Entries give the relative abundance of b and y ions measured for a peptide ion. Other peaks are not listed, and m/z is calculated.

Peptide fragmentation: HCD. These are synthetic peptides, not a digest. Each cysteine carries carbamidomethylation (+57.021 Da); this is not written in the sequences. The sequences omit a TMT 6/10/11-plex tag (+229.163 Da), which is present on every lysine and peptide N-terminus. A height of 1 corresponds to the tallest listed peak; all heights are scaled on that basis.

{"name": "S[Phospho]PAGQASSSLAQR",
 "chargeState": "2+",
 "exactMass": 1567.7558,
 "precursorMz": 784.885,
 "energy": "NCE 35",
 "mass": [175.119,303.178,374.215,397.169,487.299,538.278,565.258,574.331,586.805,622.280,661.363,748.395,750.339,819.432,821.376,947.490,1004.512,1075.549,1172.602,1266.593],
 "intensity": [0.350,0.060,0.080,1.000,0.050,0.020,0.100,0.050,0.050,0.050,0.070,0.120,0.060,0.160,0.040,0.070,0.200,0.070,0.970,0.020],
 "annotation": ["y1","y2","y3","b1","y4","y11^2","b3","y5","y12^2","b4","y6","y7","b5","y8","b6","y9","y10","y11","y12","b11"]}

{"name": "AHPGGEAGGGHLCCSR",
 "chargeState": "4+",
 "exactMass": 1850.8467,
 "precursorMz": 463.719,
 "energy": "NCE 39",
 "mass": [175.119,219.637,262.151,268.163,296.674,301.207,325.185,386.526,389.706,416.681,422.182,425.224,438.266,445.192,453.735,472.203,473.703,482.246,502.213,510.757,537.732,582.212,592.340,602.253,630.764,649.362,659.275,695.296,778.405,832.355,889.377,946.398,1003.420,1020.506,1074.457],
 "intensity": [0.090,0.070,0.070,0.030,0.100,0.960,0.090,0.010,0.220,0.160,0.130,0.080,1.000,0.050,0.090,0.030,0.060,0.110,0.150,0.100,0.140,0.450,0.010,0.020,0.030,0.010,0.070,0.350,0.010,0.050,0.030,0.040,0.110,0.020,0.040],
 "annotation": ["y1","b2^2","y2","b3^2","b4^2","b1","b5^2","b11^3","b6^2","y6^2","y3","b7^2","b2","y7^2","b8^2","y14^3","y8^2","b9^2","y9^2","b10^2","y10^2","y4","b4","y11^2","y12^2","b5","y13^2","y5","b6","y6","y7","y8","y9","b10","y10"]}

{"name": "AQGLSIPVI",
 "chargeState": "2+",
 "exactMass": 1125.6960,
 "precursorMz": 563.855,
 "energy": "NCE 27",
 "mass": [132.102,231.170,328.223,441.307,599.371,686.403,799.488,995.609],
 "intensity": [0.020,0.030,0.740,0.020,0.050,0.250,1.000,0.050],
 "annotation": ["y1","y2","y3","y4","b4","b5","b6","b8"]}

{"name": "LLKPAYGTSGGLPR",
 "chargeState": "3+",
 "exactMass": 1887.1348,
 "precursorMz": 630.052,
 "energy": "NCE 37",
 "mass": [175.119,272.172,343.254,385.256,407.302,442.277,455.828,456.338,491.347,572.878,586.331,601.389,651.913,687.378,695.429,716.909,723.940,744.400,752.450,773.451,808.992,813.596,857.519,907.463,978.500,981.686,1075.553,1432.811,1503.894],
 "intensity": [0.240,0.230,0.630,0.030,0.730,0.030,0.030,0.420,0.310,0.190,0.140,0.150,0.130,0.070,0.100,0.230,0.190,0.320,0.650,0.260,0.140,0.100,0.070,0.210,0.110,0.020,1.000,0.030,0.050],
 "annotation": ["y1","y2","b1","y3","b3^2","y4","b4^2","b2","b5^2","b6^2","y6","b7^2","b8^2","y7","b9^2","y12^2","b10^2","y8","b11^2","y13^2","b12^2","b3","b13^2","y9","y10","b5","y11","y12","b11"]}

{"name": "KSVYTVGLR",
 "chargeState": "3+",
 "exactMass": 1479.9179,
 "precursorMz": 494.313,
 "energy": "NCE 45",
 "mass": [175.119,288.203,294.218,337.734,345.224,387.268,444.293,468.800,519.323,545.341,568.858,587.428,597.368,674.460,708.404,773.529,807.472,894.504,936.592,1037.640],
 "intensity": [1.000,0.040,0.080,0.280,0.100,0.420,0.100,0.480,0.360,0.120,0.040,0.050,0.050,0.040,0.140,0.040,0.060,0.160,0.050,0.050],
 "annotation": ["y1","y2","b1^2","b2^2","y3","b3^2","y4","b4^2","b5^2","y5","b6^2","b1","b7^2","b2","y6","b3","y7","y8","b4","b5"]}

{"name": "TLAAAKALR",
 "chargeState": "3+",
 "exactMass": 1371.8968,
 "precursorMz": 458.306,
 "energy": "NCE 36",
 "mass": [175.119,288.203,331.218,394.271,429.790,444.302,465.308,507.839,515.339,521.850,543.358,586.376,599.900,657.413,858.572,929.609,1042.693],
 "intensity": [1.000,0.060,0.230,0.070,0.080,0.170,0.200,0.670,0.310,0.270,0.760,0.510,0.450,0.310,0.090,0.130,0.100],
 "annotation": ["y1","y2","b1","y5^2","y6^2","b2","y7^2","b6^2","b3","y8^2","b7^2","b4","b8^2","b5","y6","y7","y8"]}

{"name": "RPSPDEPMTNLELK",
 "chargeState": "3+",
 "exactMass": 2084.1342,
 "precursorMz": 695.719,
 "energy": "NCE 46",
 "mass": [193.639,242.166,285.682,334.208,376.276,386.271,391.722,456.243,489.360,504.769,570.289,618.402,667.409,677.835,731.486,782.436,845.529,911.478,946.577,1354.662],
 "intensity": [0.020,0.020,0.040,0.020,0.400,0.160,1.000,0.170,0.290,0.230,0.050,0.150,0.020,0.020,0.050,0.340,0.020,0.100,0.020,0.010],
 "annotation": ["b1^2","b2^2","b3^2","b4^2","y1","b1","b5^2","b6^2","y2","b7^2","b8^2","y3","b4","b10^2","y4","b5","y5","b6","y6","b10"]}

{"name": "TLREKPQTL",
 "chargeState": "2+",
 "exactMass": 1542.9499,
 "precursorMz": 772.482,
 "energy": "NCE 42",
 "mass": [331.218,444.302,458.261,543.855,592.382,600.403,607.377,656.411,706.935,729.446,815.519,944.561,1100.662,1213.747],
 "intensity": [0.680,0.310,0.250,0.550,0.330,0.450,0.110,0.680,0.280,1.000,0.420,0.160,0.080,0.200],
 "annotation": ["b1","b2","y4","b5^2","b6^2","b3","y8^2","b7^2","b8^2","b4","y5","y6","y7","y8"]}

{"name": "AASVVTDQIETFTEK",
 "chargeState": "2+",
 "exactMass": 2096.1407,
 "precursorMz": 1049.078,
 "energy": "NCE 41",
 "mass": [301.207,372.244,376.276,459.276,505.318,558.345,606.366,657.413,753.434,758.461,854.482,873.488,983.525,1001.547,1096.609,1114.631,1224.667,1243.673,1440.742],
 "intensity": [0.510,0.480,0.480,1.000,0.190,0.660,0.240,0.360,0.110,0.100,0.150,0.320,0.110,0.140,0.040,0.030,0.030,0.030,0.010],
 "annotation": ["b1","b2","y1","b3","y2","b4","y3","b5","y4","b6","y5","b7","y6","b8","y7","b9","y8","b10","y10"]}

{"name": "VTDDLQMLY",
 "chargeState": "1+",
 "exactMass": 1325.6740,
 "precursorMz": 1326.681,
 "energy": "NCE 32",
 "mass": [329.239,430.286,545.313,660.340,773.424,901.483,1032.523,1145.607],
 "intensity": [0.180,0.080,0.320,1.000,0.360,0.880,0.500,0.220],
 "annotation": ["b1","b2","b3","b4","b5","b6","b7","b8"]}

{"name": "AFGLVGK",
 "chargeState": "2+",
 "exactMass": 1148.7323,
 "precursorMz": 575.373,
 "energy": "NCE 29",
 "mass": [301.207,376.276,433.297,448.276,505.297,532.366,618.381,645.450,702.471,717.450,774.471,849.540],
 "intensity": [0.970,0.200,0.940,0.650,0.390,0.630,0.720,0.240,0.770,0.630,0.200,1.000],
 "annotation": ["b1","y1","y2","b2","b3","y3","b4","y4","y5","b5","b6","y6"]}

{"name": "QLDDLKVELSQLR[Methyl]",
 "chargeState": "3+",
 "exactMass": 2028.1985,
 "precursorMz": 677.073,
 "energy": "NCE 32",
 "mass": [189.135,302.219,358.229,471.313,517.309,586.340,608.385,630.393,635.892,664.927,700.414,701.367,722.440,756.956,759.436,779.954,800.472,836.496,858.504,864.501,921.043],
 "intensity": [0.230,0.020,0.120,0.070,0.020,0.300,0.040,0.050,0.090,1.000,0.240,0.450,0.360,0.100,0.050,0.060,0.090,0.110,0.060,0.210,0.160],
 "annotation": ["y1","y2","b1","b2","y4","b3","y8^2","y5","b7^2","y9^2","b8^2","b4","y10^2","b9^2","y6","y11^2","b10^2","y12^2","y7","b11^2","b12^2"]}

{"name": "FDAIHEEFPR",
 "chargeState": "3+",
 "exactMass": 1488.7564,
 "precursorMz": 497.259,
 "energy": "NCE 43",
 "mass": [175.119,210.124,272.172,377.239,407.226,407.696,419.240,471.748,492.266,548.283,563.303,676.387,677.325,814.384],
 "intensity": [0.250,0.010,0.220,0.110,0.060,0.090,0.190,0.030,1.000,0.170,0.570,0.190,0.220,0.090],
 "annotation": ["y1","y3^2","y2","b1","b5^2","y6^2","y3","b6^2","b2","y4","b3","b4","y5","y6"]}

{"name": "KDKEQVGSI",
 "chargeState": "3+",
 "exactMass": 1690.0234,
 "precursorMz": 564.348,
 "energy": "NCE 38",
 "mass": [132.102,219.134,276.155,294.218,351.731,375.224,503.282,530.360,587.428,594.881,658.911,708.445,736.956,780.472,989.583,1104.610],
 "intensity": [0.348,0.348,0.087,0.109,1.000,0.043,0.043,0.087,0.043,0.391,0.935,0.217,0.348,0.174,0.174,0.087],
 "annotation": ["y1","y2","y3","b1^2","b2^2","y4","y5","b3^2","b1","b4^2","b5^2","b6^2","b7^2","b8^2","y7","y8"]}